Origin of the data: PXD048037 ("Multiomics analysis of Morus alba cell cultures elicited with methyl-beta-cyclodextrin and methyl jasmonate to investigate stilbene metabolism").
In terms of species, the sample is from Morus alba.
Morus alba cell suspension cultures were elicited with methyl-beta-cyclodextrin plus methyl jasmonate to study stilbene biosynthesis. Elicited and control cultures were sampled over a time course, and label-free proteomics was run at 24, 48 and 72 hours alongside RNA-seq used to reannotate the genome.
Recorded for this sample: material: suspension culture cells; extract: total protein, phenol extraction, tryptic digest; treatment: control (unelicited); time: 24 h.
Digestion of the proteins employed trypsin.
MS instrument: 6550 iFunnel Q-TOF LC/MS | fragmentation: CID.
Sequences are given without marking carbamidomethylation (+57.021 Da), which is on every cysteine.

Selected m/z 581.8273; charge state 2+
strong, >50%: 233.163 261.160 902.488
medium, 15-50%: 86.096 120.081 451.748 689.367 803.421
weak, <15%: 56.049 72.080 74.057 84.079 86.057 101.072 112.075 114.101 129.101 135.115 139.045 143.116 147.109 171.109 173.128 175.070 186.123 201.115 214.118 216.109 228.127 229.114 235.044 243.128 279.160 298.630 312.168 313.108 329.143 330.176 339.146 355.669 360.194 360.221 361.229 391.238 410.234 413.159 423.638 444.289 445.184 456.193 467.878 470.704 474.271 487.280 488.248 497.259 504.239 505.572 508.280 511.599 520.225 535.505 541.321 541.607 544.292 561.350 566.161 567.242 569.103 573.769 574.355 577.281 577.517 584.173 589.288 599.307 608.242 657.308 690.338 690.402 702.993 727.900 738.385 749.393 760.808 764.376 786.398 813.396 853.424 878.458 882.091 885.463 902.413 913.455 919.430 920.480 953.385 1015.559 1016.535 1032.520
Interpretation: FIVNDTINVK (prob. 99%)
Mods: none
Theoretical neutral mass: 1161.6394 Da
Mass error: +0.6 ppm
Share of listed intensity explained: 51%
Cleavages seen: 8 of 9
Protein: Elongation factor Ts, mitochondrial (EFTS, W9S906)
Residues: 347-356
Observed mass: 1161.640 Da
Order taken from the database: N8-V9
Assignments: 72.080 (imm V), 84.079 (imm K-NH3), 86.096 (imm L/I), 120.081 (imm F), 129.101 (y1-H2O), 147.109 (y1), 186.123 (internal VN-CO), 214.118 (internal VN), 233.163 (a2), 261.160 (b2), 329.143 (internal VND), 360.221 (b3), 451.748 (y8++), 474.271 (b4), 508.280 (y9++), 574.355 (y5), 589.288 (b5), 689.367 (y6), 690.338 (b6), 786.398 (b7-NH3), 803.421 (b7), 885.463 (y8-NH3), 902.488 (y8), 1015.559 (y9), 1016.535 (b9)